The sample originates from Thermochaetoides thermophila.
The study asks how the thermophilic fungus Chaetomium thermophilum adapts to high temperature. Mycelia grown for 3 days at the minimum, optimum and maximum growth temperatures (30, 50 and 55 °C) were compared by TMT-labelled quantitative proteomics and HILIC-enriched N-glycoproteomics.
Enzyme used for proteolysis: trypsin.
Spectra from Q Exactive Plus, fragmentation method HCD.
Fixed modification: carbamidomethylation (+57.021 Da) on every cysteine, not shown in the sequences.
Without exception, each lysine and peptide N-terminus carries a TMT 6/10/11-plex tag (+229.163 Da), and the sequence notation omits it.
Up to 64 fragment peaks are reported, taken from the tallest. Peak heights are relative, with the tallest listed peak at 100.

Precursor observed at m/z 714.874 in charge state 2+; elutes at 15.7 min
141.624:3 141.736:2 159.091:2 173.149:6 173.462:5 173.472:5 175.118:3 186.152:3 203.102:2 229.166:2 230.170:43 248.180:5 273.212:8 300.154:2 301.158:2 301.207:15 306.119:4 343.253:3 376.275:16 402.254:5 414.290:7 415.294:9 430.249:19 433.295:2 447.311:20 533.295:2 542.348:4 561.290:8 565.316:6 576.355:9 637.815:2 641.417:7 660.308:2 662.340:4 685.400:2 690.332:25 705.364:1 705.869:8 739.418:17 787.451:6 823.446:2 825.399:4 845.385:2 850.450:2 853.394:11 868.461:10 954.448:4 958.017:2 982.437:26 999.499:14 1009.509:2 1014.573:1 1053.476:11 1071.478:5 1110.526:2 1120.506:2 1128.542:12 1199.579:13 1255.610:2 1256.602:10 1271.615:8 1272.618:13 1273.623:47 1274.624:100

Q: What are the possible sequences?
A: AEMEYEAK [very high, 99%]

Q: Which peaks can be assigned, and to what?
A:
230.170  cleaved tag
982.437  b6
690.332  b4
447.311  y2
430.249  b2
739.418  y4
376.275  y1
301.207  b1
999.499  y6
1128.542  y7
1053.476  b7
853.394  b5
868.461  y5
576.355  y3
561.290  b3
273.212  a1
705.869  precursor-H2O^2
402.254  a2
662.340  a4
954.448  a6
825.399  a5
1110.526  y7-H2O
533.295  a3
850.450  y5-H2O

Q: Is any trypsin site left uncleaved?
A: It has none.

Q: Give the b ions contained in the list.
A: b1, b2, b3, b4, b5, b6 and b7.

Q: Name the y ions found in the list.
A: y1, y2, y3, y4, y5, y6 and y7.

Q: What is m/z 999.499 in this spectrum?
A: The ion at m/z 999.499 is y6, corresponding to the last 6 residues (MEYEAK), charge 1+.